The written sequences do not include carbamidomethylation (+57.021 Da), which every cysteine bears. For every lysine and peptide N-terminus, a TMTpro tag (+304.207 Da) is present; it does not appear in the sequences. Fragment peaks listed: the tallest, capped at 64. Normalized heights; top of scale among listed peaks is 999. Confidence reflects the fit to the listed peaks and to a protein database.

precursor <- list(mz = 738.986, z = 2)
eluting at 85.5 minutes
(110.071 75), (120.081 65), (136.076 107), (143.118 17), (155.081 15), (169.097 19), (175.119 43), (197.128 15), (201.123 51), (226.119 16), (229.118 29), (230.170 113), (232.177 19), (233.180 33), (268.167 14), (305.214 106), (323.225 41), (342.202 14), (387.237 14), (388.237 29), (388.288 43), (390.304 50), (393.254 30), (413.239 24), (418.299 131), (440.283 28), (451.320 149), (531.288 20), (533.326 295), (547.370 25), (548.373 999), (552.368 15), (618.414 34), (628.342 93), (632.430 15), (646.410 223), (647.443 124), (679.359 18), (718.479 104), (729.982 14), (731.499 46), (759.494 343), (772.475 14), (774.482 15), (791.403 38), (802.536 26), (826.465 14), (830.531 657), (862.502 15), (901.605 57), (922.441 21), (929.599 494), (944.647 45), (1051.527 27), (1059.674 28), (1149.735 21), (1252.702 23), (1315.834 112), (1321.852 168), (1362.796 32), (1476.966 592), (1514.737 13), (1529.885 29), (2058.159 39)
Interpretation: LDLLAVPK
Match probability: 99%
Mods: only the fixed ones; Monoisotopic mass: 1475.9572 Da; Bond coverage: 7 of 7; Measured neutral mass: 1475.957 Da
Fragment annotation: VP internal (197.13) | DL-CO internal (201.12) | DL internal (229.12) | AVP internal (268.17) | whole tag (305.21) | DLL internal (342.20) | a1 (390.30) | DLLA internal (413.24) | b1 (418.30) | y1 (451.32) | b2 (533.33) | y2 (548.37) | a3 (618.41) | b3 (646.41) | y3 (647.44) | y4 (718.48) | parent-H2O++ (729.98) | a4 (731.50) | b4 (759.49) | a5 (802.54) | b5 (830.53) | a6 (901.61) | b6 (929.60) | y6 (944.65) | y7 (1059.67) | parent (1476.97)

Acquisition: The sample originates from Rattus norvegicus. The sample: material: hippocampus; time: young adult (8 weeks old at start); tmt mix: ethanol gavage and water gavage rats; fraction: 18. The peptides come from proteins digested with trypsin. Analysis was carried out on Q Exactive HF.